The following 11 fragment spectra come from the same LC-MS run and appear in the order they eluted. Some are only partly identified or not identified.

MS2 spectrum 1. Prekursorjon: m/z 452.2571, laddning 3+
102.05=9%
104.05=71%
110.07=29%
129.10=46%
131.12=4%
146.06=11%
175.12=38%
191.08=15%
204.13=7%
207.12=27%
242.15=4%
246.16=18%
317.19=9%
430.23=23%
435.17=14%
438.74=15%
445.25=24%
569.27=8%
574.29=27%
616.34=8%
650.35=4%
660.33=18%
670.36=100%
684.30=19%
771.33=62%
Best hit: QLKPEALEQAAR with an M+1 precursor [0.99]
Theoretical neutral mass: 1352.7412 Da | Organism: Pseudomonas putida
Fragment ions:
175.12,y1+
246.16,y2+
317.19,y3+
445.25,y4+
574.29,y5+
242.15,b2+
650.35,b6-NH3+
102.05,Imm-E

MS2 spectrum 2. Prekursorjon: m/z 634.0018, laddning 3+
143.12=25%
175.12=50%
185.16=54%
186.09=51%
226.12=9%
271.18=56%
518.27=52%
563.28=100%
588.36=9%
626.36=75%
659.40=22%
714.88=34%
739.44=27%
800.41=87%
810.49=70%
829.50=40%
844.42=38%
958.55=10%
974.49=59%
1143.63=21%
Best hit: AGGLGNGEVNAEGLAWVKR with an M+2 precursor [0.99]
Theoretical neutral mass: 1896.9806 Da | Organism: Pseudomonas putida
Fragment ions:
175.12,y1+
588.36,y4+
659.40,y5+
829.50,y7+
958.55,y8+
1143.63,y10+
714.88,y13++
800.41,y15++
186.09,b3+

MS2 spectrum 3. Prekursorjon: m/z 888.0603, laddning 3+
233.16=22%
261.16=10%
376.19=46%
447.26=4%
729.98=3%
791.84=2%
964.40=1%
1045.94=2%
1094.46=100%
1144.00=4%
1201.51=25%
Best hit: FIDVPYETDEEREC(cam)AEGVGGYAR [0.90]
Theoretical neutral mass: 2661.1653 Da | Organism: Pseudomonas putida
Fragment ions:
791.84,y14++
964.40,y17++
1045.94,y18++
1094.46,y19++
1144.00,y20++
1201.51,y21++
261.16,b2+
376.19,b3+
233.16,a2+

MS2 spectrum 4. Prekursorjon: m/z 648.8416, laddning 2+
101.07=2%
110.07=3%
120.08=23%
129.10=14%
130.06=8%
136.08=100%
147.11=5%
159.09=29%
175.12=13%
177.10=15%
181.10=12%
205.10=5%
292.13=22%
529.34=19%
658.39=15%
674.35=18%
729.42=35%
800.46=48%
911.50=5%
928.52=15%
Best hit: GFYQAAEGALLR with an M+1 precursor [0.99]
Theoretical neutral mass: 1294.6670 Da | Organism: Pseudomonas putida
Fragment ions:
175.12,y1+
529.34,y5+
658.39,y6+
729.42,y7+
800.46,y8+
928.52,y9+
205.10,b2+
911.50,y9-NH3+
177.10,a2+
292.13,int. YQ
101.07,Imm-Q
120.08,Imm-F
136.08,Imm-Y

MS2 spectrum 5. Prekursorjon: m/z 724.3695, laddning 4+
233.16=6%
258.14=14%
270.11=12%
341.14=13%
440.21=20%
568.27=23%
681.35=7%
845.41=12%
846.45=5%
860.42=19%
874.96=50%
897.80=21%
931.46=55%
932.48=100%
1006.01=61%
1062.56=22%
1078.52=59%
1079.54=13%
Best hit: MAPGDAVQLFDGSGQEYRGQLLEVGKK with an M+1 precursor [0.60]; anything else [0.40]
Fragment ions:
846.45,y15++
874.96,y16++
932.48,y17++
1006.01,y18++
1062.56,y19++
897.80,y25+++
270.11,int. PGD
341.14,int. APGD
440.21,int. PGDAV
568.27,int. PGDAVQ

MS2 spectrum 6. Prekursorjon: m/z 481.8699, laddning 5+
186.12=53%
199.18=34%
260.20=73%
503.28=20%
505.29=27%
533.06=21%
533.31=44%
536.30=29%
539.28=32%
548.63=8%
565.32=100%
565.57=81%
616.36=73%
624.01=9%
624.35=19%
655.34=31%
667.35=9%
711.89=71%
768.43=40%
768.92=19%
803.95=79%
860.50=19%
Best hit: GAEEGKLIALIVRGDHELNEIK with an M+1 precursor [0.90]
Theoretical neutral mass: 2403.3122 Da | Organism: Pseudomonas putida
Fragment ions:
260.20,y2+
503.28,y4+
616.36,y5+
655.34,y11++
711.89,y12++
768.43,y13++
803.95,y14++
536.30,y14+++
860.50,y15++
667.35,b7-H2O+
186.12,int. GK

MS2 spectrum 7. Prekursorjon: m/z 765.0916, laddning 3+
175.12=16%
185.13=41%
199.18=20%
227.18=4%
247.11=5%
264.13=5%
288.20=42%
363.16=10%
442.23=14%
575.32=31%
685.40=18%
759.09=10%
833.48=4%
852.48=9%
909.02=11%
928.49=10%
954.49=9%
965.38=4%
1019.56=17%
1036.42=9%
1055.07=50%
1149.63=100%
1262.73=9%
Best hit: QYAILNDVLLPELEKHQIR with an M+1 precursor [0.90]
Theoretical neutral mass: 2291.2638 Da | Organism: Pseudomonas putida
Fragment ions:
175.12,y1+
288.20,y2+
1149.63,y9+
575.32,y9++
1262.73,y10+
852.48,y14++
909.02,y15++
363.16,b3+
264.13,a2+
759.09,p-NH3+++
185.13,int. AI
199.18,int. IL-CO
227.18,int. IL
442.23,int. LNDV

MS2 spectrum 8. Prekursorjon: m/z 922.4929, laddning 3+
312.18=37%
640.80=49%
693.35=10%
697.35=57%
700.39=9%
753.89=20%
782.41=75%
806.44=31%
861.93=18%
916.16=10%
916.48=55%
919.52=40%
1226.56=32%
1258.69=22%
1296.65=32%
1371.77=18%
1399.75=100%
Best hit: ERGVDVLEMHNLLTDIVQNKEALK with an M+1 precursor [0.60]; anything else [0.40]
Fragment ions:
1258.69,y11+
1371.77,y12+
640.80,b11++
697.35,b12++
753.89,b13++
861.93,b15++
916.16,p-H2O+++
916.48,p-NH3+++

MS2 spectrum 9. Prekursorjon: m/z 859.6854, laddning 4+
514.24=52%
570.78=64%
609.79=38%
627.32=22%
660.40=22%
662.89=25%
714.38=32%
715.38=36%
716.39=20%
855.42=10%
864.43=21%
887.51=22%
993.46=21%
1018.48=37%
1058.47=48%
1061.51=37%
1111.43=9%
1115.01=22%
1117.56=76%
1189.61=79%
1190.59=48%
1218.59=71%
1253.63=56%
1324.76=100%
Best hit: GRTLPNDTYVPFIQTDVAINPGNSGGPLFNMK with an M+2 precursor [0.55]; anything else [0.45]
Fragment ions:
1218.59,y12+
609.79,y12++
855.42,b8+
1018.48,b9+
1117.56,b10+

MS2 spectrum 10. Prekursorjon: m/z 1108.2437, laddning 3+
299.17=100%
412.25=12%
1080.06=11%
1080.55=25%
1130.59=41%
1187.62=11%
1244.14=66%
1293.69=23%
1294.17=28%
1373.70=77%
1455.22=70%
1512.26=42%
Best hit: AVQLYC(cam)VNLTGIDAVRPAEEIDTAYAQALR with an M+2 precursor [0.60]; anything else [0.40]
Fragment ions:
1080.06,y20++
1130.59,y21++
1244.14,y23++
1293.69,y24++
1373.70,y25++
1455.22,y26++
299.17,b3+
412.25,b4+

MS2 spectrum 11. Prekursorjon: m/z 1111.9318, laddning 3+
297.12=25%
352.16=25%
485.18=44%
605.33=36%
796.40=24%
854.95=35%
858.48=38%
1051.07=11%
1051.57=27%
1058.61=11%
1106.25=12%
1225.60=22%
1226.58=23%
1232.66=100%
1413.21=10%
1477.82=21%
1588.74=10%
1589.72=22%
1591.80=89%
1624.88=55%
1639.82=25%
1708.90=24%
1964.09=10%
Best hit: RFALLNTAGYSLGLFPLEHPLSVYGANNLGK with an M+1 precursor [0.60]; anything else [0.40]
Fragment ions:
1232.66,y12+
1708.90,y16+
854.95,y16++
1477.82,b14+
1624.88,b15+
1964.09,b18+
1051.07,b19++
1051.57,b19++ isotope

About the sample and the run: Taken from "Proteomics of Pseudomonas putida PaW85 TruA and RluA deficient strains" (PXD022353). The material is from Pseudomonas putida KT2440. The study asks how loss of the tRNA pseudouridine synthases TruA or RluA changes the proteome of Pseudomonas putida, in relation to an elevated mutation frequency. Wild-type, truA deletion and rluA deletion strains were grown in three independent cultures each to mid-log phase and compared by label-free whole-cell proteomics. Recorded for this sample: strain: PaW85 (KT2440 isogenic); material: whole cells; genotype: rluA deletion; medium: M9 glucose + casamino acids; time: mid-log phase. Enzyme: trypsin. Note that the instrument was LTQ Orbitrap XL.